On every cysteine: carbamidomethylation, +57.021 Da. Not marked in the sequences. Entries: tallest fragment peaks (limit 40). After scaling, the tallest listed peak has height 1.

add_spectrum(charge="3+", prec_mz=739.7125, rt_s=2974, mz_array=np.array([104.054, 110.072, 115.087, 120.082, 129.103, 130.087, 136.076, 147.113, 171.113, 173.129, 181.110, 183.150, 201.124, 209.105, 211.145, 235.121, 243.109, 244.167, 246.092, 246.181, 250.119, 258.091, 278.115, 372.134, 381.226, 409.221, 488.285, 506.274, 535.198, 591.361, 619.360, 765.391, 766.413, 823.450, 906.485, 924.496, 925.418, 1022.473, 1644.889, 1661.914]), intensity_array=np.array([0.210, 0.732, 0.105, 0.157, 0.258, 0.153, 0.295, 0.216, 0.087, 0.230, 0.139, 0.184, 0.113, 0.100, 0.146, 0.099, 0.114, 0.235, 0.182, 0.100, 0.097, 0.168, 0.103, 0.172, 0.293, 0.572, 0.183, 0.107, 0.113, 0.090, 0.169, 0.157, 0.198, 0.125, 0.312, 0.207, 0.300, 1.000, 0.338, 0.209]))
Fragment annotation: 147.113 (y1 +K); 246.181 (y2 +V); 488.285 (y4 +NQ); 765.391 (y6 +NY); 925.418 (y7 +C); 1022.473 (y8 +P); 201.124 (b2 +SI); 409.221 (b4 +AH); 506.274 (b5 +P); 619.360 (b6 +I); 823.450 (b8 +FG); 924.496 (b9 +T); 129.103 (y1-H2O); 130.087 (y1-NH3); 906.485 (b9-H2O); 173.129 (a2); 244.167 (a3); 381.226 (a4); 591.361 (a6); 171.113 (int IG); 181.110 (int AH-CO); 183.150 (int PI-CO); 209.105 (int AH); 211.145 (int PI); 235.121 (int HP); 243.109 (int NQ); 250.119 (int NY-CO); 258.091 (int PC); 278.115 (int NY); 372.134 (int PCN); 535.198 (int PCNY); 110.072 (imm H); 120.082 (imm F); 136.076 (imm Y)
Best hit: SIAHPIFGTIGTPCNYNQVK, probability 99%
Modifications: only the fixed ones; Precursor error: +4.9 ppm; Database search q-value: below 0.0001; Precursor neutral mass: 2216.116 Da

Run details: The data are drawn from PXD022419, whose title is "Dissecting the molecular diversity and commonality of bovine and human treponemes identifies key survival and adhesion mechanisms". Sample conditions: material: cell pellet. Digestion enzyme: trypsin. Note that the instrument was Q Exactive.